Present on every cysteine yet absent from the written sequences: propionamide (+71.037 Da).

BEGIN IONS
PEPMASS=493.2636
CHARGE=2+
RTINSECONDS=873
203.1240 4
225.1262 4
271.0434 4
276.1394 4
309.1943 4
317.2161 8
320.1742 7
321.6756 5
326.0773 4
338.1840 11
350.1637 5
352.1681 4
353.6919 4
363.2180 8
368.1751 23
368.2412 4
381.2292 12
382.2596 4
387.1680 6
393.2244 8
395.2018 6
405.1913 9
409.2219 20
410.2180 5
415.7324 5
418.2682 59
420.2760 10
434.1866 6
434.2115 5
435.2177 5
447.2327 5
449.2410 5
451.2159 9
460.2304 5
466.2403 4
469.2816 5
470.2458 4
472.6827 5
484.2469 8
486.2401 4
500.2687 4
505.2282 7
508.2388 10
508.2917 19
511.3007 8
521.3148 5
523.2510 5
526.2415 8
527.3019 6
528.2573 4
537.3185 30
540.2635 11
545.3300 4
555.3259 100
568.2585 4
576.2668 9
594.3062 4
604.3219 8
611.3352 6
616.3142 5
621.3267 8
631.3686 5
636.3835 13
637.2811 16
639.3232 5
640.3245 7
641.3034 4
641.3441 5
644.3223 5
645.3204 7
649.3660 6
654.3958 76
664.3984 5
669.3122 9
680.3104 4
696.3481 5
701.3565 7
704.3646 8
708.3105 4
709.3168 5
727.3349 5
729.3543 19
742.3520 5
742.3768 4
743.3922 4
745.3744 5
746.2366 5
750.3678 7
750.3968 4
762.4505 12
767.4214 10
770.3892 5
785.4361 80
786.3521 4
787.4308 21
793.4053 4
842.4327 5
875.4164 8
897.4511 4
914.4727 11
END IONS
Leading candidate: AEMVHTGLK
Confidence: firm
Mods: none
Chemical formula: C42H72N12O13S
Precursor mass error: +6.5 ppm
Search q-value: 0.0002
Peak annotations: y3 317.2161 | VHT-H2O internal 320.1742 | VHT internal 338.1840 | MVH internal 368.1751 | y7++ 393.2244 | HTGL internal 409.2219 | y4 418.2682 | y5-H2O 537.3185 | a5 540.2635 | y5 555.3259 | b5 568.2585 | y6-H2O 636.3835 | y6 654.3958 | b6 669.3122 | b7-H2O 708.3105 | y7-H2O 767.4214 | y7 785.4361 | y8-NH3 897.4511 | y8 914.4727

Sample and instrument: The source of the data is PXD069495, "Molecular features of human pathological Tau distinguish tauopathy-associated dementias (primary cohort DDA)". The analysed material came from Homo sapiens. Sample details: material: cerebral cortex; clinical group: Alzheimer disease; extract: sarkosyl-insoluble fraction. Enzymatic digestion was performed using trypsin. The peptides were measured on timsTOF Pro.